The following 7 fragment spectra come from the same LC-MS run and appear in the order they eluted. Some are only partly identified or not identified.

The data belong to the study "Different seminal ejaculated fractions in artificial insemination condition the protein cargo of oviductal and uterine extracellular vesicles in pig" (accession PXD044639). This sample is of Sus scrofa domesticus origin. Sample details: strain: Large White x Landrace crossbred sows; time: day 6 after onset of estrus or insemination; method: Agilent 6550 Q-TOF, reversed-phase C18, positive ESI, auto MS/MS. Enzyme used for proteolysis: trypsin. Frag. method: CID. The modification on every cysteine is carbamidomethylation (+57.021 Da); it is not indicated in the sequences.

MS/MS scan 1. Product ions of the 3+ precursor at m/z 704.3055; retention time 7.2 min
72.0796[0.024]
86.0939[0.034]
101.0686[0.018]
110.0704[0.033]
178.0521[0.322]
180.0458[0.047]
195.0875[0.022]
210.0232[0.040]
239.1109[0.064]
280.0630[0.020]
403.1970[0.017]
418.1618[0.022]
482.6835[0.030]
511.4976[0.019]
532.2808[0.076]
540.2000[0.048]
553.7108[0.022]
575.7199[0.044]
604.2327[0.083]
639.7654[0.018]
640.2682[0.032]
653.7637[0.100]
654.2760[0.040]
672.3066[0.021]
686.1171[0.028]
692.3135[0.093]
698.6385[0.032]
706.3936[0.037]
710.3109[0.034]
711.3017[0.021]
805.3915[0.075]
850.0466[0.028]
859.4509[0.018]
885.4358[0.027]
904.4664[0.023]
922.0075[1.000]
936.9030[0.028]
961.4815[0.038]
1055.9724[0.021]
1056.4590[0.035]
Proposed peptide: THNCGHQEDAGVICSGAQR(me)
Match confidence: highly likely, 85%
Matched intensity: 33%; Residues whose order the peaks leave open: T1-H2, N3-Q7, S15-R19
Peaks accounted for: 72.0796 imm. V, 86.0939 imm. L/I, 110.0704 imm. H, 239.1109 b_2, 403.1970 y_7++, 418.1618 b_7++, 482.6835 b_8++, 532.2808 y_5, 540.2000 b_9++, 575.7199 b_10++, 604.2327 b_11++, 653.7637 b_12++, 692.3135 y_6, 698.6385 precursor-NH3+++, 710.3109 b_13++, 805.3915 y_7, 904.4664 y_8, 936.9030 y_17++, 961.4815 y_9

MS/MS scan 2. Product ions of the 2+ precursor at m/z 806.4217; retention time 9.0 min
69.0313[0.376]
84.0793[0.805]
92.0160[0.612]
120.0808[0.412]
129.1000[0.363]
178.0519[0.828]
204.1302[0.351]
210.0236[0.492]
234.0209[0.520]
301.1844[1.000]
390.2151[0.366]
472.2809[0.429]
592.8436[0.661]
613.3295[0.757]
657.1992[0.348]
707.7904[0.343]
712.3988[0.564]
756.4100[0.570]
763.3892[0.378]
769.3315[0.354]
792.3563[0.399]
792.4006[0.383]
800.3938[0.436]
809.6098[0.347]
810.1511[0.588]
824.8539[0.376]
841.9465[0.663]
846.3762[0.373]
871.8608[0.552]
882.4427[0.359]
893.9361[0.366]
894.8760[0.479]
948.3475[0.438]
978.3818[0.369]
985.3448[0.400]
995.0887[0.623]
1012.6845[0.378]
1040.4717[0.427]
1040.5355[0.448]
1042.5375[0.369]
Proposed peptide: SKNELGAEAVGPASPGK
Match confidence: more likely than not, 75%
Peaks accounted for: 84.0793 imm. K-NH3, 301.1844 y_3, 613.3295 y_7, 712.3988 y_8, 1040.5355 y_12

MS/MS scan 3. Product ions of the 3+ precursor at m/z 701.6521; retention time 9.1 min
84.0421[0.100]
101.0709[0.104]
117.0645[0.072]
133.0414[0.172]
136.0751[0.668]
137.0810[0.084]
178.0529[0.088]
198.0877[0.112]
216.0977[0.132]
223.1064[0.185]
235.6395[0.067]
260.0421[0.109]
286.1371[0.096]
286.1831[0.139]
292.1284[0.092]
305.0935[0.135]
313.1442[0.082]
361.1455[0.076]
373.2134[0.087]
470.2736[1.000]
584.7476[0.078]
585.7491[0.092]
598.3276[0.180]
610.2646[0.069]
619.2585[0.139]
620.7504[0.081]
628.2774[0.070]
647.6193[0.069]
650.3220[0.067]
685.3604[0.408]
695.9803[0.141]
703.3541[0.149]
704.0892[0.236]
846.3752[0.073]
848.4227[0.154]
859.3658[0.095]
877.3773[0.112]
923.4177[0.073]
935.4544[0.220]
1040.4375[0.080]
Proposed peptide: SGCVKDETYQSYSQPSPR(me)
Match confidence: highly likely, 85%
Matched intensity: 72%; Residues whose order the peaks leave open: S1-C3, V4-T8, P17-R18
Peaks accounted for: 101.0709 imm. Q, 117.0645 a_2, 133.0414 imm. C(cam), 136.0751 imm. Y, 198.0877 internal QS-H2O, 216.0977 internal QS, 235.6395 y_4++, 286.1831 y_2, 292.1284 internal YQ, 305.0935 b_3, 373.2134 y_3, 470.2736 y_4, 584.7476 b_10++, 598.3276 y_5, 619.2585 b_11-H2O++, 628.2774 b_11++, 685.3604 y_6, 695.9803 precursor-NH3+++, 848.4227 y_7, 859.3658 b_8-H2O, 877.3773 b_8, 935.4544 y_8, 1040.4375 b_9

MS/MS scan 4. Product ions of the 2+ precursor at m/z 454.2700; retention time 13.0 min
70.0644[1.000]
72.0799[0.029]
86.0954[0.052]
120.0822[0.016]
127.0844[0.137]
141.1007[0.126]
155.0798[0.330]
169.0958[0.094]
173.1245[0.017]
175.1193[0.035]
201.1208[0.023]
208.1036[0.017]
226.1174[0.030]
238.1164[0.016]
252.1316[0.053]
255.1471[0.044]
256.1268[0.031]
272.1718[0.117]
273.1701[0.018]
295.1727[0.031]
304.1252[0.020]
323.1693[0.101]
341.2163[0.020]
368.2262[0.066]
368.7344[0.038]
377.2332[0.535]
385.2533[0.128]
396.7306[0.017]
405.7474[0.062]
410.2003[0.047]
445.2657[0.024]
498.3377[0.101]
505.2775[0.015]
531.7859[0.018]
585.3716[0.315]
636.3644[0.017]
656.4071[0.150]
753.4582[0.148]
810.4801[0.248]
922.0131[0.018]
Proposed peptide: PGPASILPR
Match confidence: almost certain, 99%
Matched intensity: 95%; Residues whose order the peaks leave open: none
Peaks accounted for: 70.0644 imm. P, 86.0954 imm. L/I, 127.0844 a_2, 141.1007 internal PA-CO, 155.0798 b_2, 169.0958 internal PA, 175.1193 y_1, 201.1208 internal SI, 226.1174 internal GPA, 238.1164 internal PAS-H2O, 252.1316 b_3, 255.1471 y_2-NH3, 256.1268 internal PAS, 272.1718 y_2, 295.1727 a_4, 323.1693 b_4, 368.2262 y_3-NH3, 377.2332 y_7++, 385.2533 y_3, 405.7474 y_8++, 410.2003 b_5, 445.2657 precursor-H2O++, 498.3377 y_4, 505.2775 b_6-H2O, 585.3716 y_5, 636.3644 b_7, 656.4071 y_6, 753.4582 y_7, 810.4801 y_8

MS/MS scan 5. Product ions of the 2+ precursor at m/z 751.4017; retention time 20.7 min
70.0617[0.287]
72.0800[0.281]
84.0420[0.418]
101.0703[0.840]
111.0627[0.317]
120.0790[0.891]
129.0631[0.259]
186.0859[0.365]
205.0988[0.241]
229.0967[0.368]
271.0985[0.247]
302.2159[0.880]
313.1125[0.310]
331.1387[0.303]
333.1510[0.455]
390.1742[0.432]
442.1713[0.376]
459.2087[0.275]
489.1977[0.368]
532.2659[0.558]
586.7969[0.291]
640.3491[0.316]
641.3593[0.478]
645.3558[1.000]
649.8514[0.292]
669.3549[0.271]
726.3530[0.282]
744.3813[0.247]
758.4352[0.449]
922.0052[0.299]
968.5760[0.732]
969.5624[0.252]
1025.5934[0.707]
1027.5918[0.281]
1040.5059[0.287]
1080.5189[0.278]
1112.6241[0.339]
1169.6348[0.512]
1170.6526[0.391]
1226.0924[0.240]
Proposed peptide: FGQGSGPILLDDLR(me)
Match confidence: highly likely, 85%
Matched intensity: 60%; Residues whose order the peaks leave open: F1-G2, P7-I8, L13-R14
Peaks accounted for: 70.0617 imm. P, 101.0703 imm. Q, 120.0790 imm. F, 186.0859 internal GQ, 205.0988 b_2, 302.2159 y_2, 333.1510 b_3, 390.1742 b_4, 532.2659 y_4, 640.3491 y_12-H2O++, 645.3558 y_5, 669.3549 y_13-NH3++, 726.3530 b_8-H2O, 744.3813 b_8, 758.4352 y_6, 968.5760 y_8, 1025.5934 y_9, 1112.6241 y_10, 1169.6348 y_11

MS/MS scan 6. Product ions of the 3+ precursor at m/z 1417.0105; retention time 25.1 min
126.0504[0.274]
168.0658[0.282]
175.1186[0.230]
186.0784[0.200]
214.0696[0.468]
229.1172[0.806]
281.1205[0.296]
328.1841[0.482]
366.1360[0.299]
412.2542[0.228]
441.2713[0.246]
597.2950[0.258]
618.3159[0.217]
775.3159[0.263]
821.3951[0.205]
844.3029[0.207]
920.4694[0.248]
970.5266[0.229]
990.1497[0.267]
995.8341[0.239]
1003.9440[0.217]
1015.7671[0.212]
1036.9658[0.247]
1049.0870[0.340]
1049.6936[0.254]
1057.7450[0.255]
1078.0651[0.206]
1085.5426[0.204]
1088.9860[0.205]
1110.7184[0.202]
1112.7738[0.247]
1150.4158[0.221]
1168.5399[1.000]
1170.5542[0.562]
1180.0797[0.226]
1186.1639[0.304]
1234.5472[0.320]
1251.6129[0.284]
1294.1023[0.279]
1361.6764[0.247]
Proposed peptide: DLVIPGWEWSYQCQPQITSTQVTFTIPYSSCGTIQR isolated at M+2
Match confidence: about even, 40%
Runners-up: DLVIPGWEWSYQCQPQITSTQ(deam)VTFTIPYSSCGTIQR isolated at M+1 (less likely, 5%)
The extra dalton could be deamidation or an isotope peak.
Peaks accounted for (best match): 175.1186 y_1, 229.1172 b_2, 328.1841 b_3, 441.2713 b_4, 821.3951 y_7, 920.4694 y_16-H2O++, 1168.5399 y_10

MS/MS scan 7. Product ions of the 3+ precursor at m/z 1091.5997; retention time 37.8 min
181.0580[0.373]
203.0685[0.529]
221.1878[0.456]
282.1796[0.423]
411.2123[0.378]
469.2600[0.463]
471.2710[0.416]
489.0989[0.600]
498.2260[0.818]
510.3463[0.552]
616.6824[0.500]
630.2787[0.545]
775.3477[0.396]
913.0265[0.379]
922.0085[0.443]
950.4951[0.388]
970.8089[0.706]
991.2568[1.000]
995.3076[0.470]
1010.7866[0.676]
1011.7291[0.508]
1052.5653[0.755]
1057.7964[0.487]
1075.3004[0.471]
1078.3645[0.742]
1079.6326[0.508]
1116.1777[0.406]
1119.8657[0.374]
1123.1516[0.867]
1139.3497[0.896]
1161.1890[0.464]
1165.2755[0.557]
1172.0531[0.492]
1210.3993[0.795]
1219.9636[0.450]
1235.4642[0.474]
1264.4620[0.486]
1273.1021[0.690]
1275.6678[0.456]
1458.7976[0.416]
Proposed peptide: unidentified